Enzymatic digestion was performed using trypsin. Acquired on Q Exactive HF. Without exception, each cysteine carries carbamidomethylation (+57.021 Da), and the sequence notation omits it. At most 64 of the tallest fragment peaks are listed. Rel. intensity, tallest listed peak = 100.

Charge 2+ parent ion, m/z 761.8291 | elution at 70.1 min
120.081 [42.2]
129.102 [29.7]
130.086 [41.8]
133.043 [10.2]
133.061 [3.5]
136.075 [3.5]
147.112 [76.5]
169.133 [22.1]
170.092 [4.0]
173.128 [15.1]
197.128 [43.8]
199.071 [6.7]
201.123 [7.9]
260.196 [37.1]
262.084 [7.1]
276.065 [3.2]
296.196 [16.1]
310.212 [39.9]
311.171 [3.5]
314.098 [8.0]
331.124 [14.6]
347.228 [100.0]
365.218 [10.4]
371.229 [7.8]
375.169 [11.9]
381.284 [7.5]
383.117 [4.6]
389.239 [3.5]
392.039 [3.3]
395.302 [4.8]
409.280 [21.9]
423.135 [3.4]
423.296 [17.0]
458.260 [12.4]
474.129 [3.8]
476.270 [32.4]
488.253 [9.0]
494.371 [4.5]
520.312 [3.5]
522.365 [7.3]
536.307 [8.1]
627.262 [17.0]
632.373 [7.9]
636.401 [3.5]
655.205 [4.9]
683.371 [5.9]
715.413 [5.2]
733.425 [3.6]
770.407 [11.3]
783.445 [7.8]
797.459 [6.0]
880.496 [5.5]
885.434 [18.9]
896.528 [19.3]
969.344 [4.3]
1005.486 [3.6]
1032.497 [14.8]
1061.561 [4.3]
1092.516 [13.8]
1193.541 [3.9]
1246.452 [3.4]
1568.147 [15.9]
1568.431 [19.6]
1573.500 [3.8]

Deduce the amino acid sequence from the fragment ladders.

The 2+ precursor ion, m/z 761.8291, has neutral mass 1521.644 Da.

y ions, from the C-terminus, starting at water plus a proton (19.018):
y1 147.112: +128.094 = K
y2 260.196: +113.084 = L/I
y3 389.239: +129.043 = E
y4 536.307: +147.068 = F
y5 683.371: +147.064 = F
y6 770.407: +87.036 = S
y7 885.434: +115.027 = D
y8 1032.497: +147.063 = F
From the end of the y ladder to the whole peptide (MH+): 490.15 = a gap (residues unknown)

These singly charged ions give only part of the sequence: [490.15]FDSFFELK. Each L may be isoleucine.

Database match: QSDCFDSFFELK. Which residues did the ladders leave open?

490.15 Da is QSDC[Carbamidomethyl], whose residues add up to 490.148.
The peptide's calculated mass is 1521.645 Da.

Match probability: 99%
Explained peaks: y1 147.112, imm. F 120.081, y1-NH3 130.086, y2 260.196, y1-H2O 129.102, y7 885.434, y8 1032.497, b3 331.124, y6 770.407, imm. C(cam) 133.043, y4 536.307, b3-NH3 314.098, y3-H2O 371.229, b2-NH3 199.071, y5 683.371, b8-H2O 969.344, b4-NH3 474.129, y3 389.239, internal-DCF 423.135